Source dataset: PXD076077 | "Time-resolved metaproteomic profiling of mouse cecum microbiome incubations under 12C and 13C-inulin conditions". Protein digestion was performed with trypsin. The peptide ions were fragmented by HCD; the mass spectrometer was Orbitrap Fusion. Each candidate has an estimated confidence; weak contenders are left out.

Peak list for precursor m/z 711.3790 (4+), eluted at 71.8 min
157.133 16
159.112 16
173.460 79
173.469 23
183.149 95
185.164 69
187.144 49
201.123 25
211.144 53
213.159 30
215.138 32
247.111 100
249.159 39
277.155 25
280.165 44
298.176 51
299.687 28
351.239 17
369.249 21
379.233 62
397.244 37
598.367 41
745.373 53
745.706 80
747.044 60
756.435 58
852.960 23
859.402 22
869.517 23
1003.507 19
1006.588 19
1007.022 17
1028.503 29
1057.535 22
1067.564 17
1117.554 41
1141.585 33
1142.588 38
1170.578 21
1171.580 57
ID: VLPLSVPMDGEYGLHDIHIGTPAVVGR (confidence 45%); alternatively VLPLSVPMDGEYGLHDLHIGTPAVVGR (confidence 45%)
The sequence fits with Ile and with Leu.
Observed mass: 2841.487 Da
Peak labels for the leading candidate: 598.37 y6, 299.69 y6^2, 756.44 y8, 869.52 y9, 1006.59 y10, 852.96 y16^2, 1003.51 y19^2, 1117.55 y21^2, 745.37 y21^3, 213.16 b2, 185.16 a2, 280.17 internal PLS-18, 298.18 internal PLS, 397.24 internal PLSV, 745.71 y21^3 M+1